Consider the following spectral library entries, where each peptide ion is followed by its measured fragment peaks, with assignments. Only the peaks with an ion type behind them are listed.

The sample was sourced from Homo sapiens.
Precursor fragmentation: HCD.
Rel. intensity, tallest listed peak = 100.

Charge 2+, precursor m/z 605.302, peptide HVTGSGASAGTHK
```text
110.071/82.3 imm H
129.102/24.9 y1-H2O
130.086/3.7 y1-NH3
147.113/11.3 y1
209.140/100.0 a2
237.135/51.4 b2
239.115/3.7 int TH
266.161/8.8 y2-H2O
284.172/14.1 y2
296.136/2.8 int GTH
338.182/3.1 b3
385.220/3.1 y3
442.241/6.4 y4
513.278/4.1 y5
600.309/4.6 y6
728.367/3.2 y8
825.384/2.3 b10
872.425/5.2 y10
908.425/3.0 b11-H2O
926.433/3.2 b11
955.458/9.0 y11-H2O
973.470/28.6 y11
1072.540/6.7 y12
```
Confidence: 99%

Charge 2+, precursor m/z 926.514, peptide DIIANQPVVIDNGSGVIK
```text
101.072/3.6 imm Q
129.103/7.4 y1-H2O
130.087/3.7 y1-NH3
147.113/6.8 y1
185.129/4.8 int IA
186.088/4.4 int AN
201.124/22.7 a2
229.119/43.6 b2
243.109/8.9 int NQ
260.197/4.5 y2
296.197/4.1 int PVV
299.172/8.4 int IAN
314.146/9.7 int ANQ
342.203/36.6 b3
413.240/16.9 b4
427.231/6.2 int IANQ
510.258/4.6 b5-NH3
527.283/8.7 b5
560.341/5.9 y6
599.346/5.7 y12^2
638.313/7.6 b6-NH3
654.370/5.0 y13-H2O^2
655.340/17.5 b6
674.384/14.8 y7
789.411/21.2 y8
902.496/25.4 y9
1001.564/18.5 y10
1100.634/6.0 y11
1180.668/4.2 y12-NH3
1197.686/100.0 y12
1308.722/7.8 y13-NH3
1325.747/5.1 y13
1439.788/9.2 y14
1510.827/6.7 y15
```
Confidence: 99%

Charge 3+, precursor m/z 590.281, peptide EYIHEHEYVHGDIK
```text
110.072/66.1 imm H
129.102/52.6 y1-H2O
130.086/34.2 y1-NH3
136.076/32.6 imm Y
147.113/50.1 y1
195.087/7.9 int HG
242.186/10.7 y2-H2O
249.098/8.7 int HE-H2O
260.197/100.0 y2
265.118/57.5 a2
267.109/25.7 int HE
275.103/9.7 b2-H2O
293.114/22.7 b2
310.115/49.8 int HGD
380.193/8.0 int IHE
409.182/10.7 int VHGD
423.198/13.0 int HGDI
432.246/18.3 y4
460.699/18.4 b7-H2O^2
525.245/17.4 b4-H2O
529.241/8.5 int HEYV
543.255/8.0 b4
569.304/37.2 y5
584.278/9.3 p-H2O^3
654.291/15.5 b5-H2O
668.374/14.0 y6
672.300/7.5 b5
682.322/25.7 y11^2
738.859/9.9 y12^2
739.365/11.9 y12^2 M+1
746.317/43.7 b12-H2O^2
746.818/51.5 b12-H2O^2 M+1
755.322/18.3 b12^2
755.825/23.5 b12^2 M+1
791.346/12.1 b6-H2O
809.361/12.9 b6
831.430/16.2 y7
920.387/15.2 b7-H2O
938.400/11.6 b7
1083.459/14.7 b8-H2O
1097.537/13.0 y9
1101.466/8.4 b8
1182.511/20.3 b9-H2O
1200.523/8.4 b9
```
Confidence: 99%